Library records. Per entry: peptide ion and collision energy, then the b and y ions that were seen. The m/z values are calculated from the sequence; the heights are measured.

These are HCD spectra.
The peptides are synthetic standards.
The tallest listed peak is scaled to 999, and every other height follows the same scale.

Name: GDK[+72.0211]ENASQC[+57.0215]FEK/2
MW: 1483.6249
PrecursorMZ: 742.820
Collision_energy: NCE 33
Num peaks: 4
147.113 999 y1
276.155 172 y2
373.172 586 b3
423.224 148 y3

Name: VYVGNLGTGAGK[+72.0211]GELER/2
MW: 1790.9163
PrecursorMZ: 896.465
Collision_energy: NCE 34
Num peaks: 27
175.119 205 y1
263.139 507 b2
304.162 44 y2
362.207 36 b3
417.246 84 y3
419.229 24 b4
533.272 26 b5
545.280 11 y10 2+
546.288 26 y4
603.310 181 y5
630.333 23 y12 2+
646.356 51 b6
803.426 53 y6
804.425 26 b8
860.447 271 y7
861.446 136 b9
931.484 105 y8
932.484 65 b10
988.506 376 y9
989.505 224 b11
1089.553 245 y10
1146.575 999 y11
1259.659 247 y12
1373.702 108 y13
1375.685 25 b14
1430.723 371 y14
1529.792 127 y15

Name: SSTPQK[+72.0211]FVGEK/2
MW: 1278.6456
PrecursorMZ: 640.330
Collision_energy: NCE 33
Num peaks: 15
147.113 169 y1
175.071 74 b2
276.119 9 b3
276.155 27 y2
333.177 245 y3
373.172 6 b4
432.245 107 y4
454.248 34 y7 2+
502.774 999 y8 2+
553.298 128 y9 2+
579.314 213 y5
779.430 314 y6
907.488 180 y7
1004.541 719 y8
1105.589 53 y9

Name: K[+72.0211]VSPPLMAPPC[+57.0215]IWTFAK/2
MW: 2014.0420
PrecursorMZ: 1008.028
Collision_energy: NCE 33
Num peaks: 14
147.113 768 y1
218.150 999 y2
300.192 232 b2
365.218 178 y3
387.224 318 b3
466.266 194 y4
484.277 192 b4
625.817 89 b11 2+
652.345 321 y5
717.867 135 y12 2+
814.920 80 y14 2+
825.454 140 b7
825.923 82 b14 2+
907.970 75 y16 2+

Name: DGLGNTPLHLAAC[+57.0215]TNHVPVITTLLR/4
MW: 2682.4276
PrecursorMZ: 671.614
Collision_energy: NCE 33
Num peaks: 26
173.056 57 b2
175.119 42 y1
286.140 40 b3
288.203 9 y2
343.161 12 b4
401.287 11 y3
456.797 31 y8 2+
502.335 20 y4
558.267 54 b16 3+
574.861 7 y10 2+
603.382 54 y5
639.356 10 y17 3+
709.402 23 y19 3+
716.466 64 y6
762.422 8 y13 2+
797.940 18 y14 2+
800.106 57 y22 3+
815.535 17 y7
833.459 45 y15 2+
836.897 11 b16 2+
890.001 39 y16 2+
912.588 999 y8
958.530 40 y17 2+
1011.656 56 y9
1063.599 49 y19 2+
1148.715 15 y10

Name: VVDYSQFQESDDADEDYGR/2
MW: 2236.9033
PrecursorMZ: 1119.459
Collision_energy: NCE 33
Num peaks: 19
175.119 272 y1
199.144 236 b2
232.140 211 y2
314.171 829 b3
395.204 999 y3
477.234 111 b4
510.231 258 y4
639.273 476 y5
692.325 92 b6
754.300 206 y6
825.337 594 y7
940.364 413 y8
1055.391 226 y9
1142.423 770 y10
1271.466 557 y11
1399.524 425 y12
1546.593 642 y13
1674.651 79 y14
1761.683 159 y15

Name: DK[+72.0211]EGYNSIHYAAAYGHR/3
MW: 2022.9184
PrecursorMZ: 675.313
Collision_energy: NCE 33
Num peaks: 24
175.119 418 y1
312.178 40 y2
316.150 538 b2
369.199 108 y3
445.193 167 b3
490.222 26 b8 2+
502.214 31 b4
523.252 407 y9 2+
532.263 156 y4
579.794 50 y10 2+
603.300 147 y5
623.310 85 y11 2+
665.278 27 b5
674.337 357 y6
680.331 198 y12 2+
745.374 687 y7
761.863 106 y13 2+
790.374 569 y14 2+
854.895 630 y15 2+
908.437 916 y8
1045.496 999 y9
1158.580 107 y10
1245.612 83 y11
1359.655 26 y12

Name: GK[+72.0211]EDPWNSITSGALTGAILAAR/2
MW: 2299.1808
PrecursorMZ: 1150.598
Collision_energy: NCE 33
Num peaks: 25
175.119 247 y1
246.156 95 y2
258.145 254 b2
317.193 105 y3
387.187 91 b3
430.277 184 y4
502.214 70 b4
543.361 100 y5
599.267 50 b5
614.398 66 y6
671.420 168 y7
772.468 245 y8
785.346 104 b6
885.552 191 y9
899.994 42 y18 2+
956.589 87 y10
986.421 49 b8
1013.610 361 y11
1100.642 500 y12
1201.690 999 y13
1314.774 322 y14
1401.806 517 y15
1515.849 343 y16
1701.928 80 y17
1798.981 138 y18

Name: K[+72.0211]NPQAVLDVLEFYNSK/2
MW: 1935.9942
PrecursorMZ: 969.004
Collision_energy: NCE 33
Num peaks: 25
147.113 146 y1
234.145 172 y2
315.166 999 b2
348.188 376 y3
412.219 96 b3
500.261 57 y8 2+
511.251 537 y4
540.278 67 b4
611.315 181 b5
658.320 567 y5
710.383 113 b6
787.362 377 y6
795.414 40 b13 2+
811.925 230 y14 2+
823.467 42 b7
852.436 46 b14 2+
900.446 434 y7
999.515 348 y8
1114.542 502 y9
1227.626 907 y10
1279.689 35 b11
1326.694 428 y11
1397.731 545 y12
1525.790 82 y13
1622.842 412 y14

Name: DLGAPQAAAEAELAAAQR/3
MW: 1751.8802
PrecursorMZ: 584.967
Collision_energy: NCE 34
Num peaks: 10
175.119 225 y1
229.118 87 b2
357.177 19 b4
374.215 27 y3
445.252 73 y4
454.230 14 b5
586.307 999 y12 2+
629.373 110 y6
758.416 189 y7
995.479 77 b11

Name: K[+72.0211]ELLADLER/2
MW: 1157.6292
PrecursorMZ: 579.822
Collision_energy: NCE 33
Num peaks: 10
175.119 264 y1
304.162 32 y2
330.166 468 b2
417.246 260 y3
443.250 341 b3
532.273 126 y4
603.310 434 y5
716.394 586 y6
829.478 999 y7
958.520 394 y8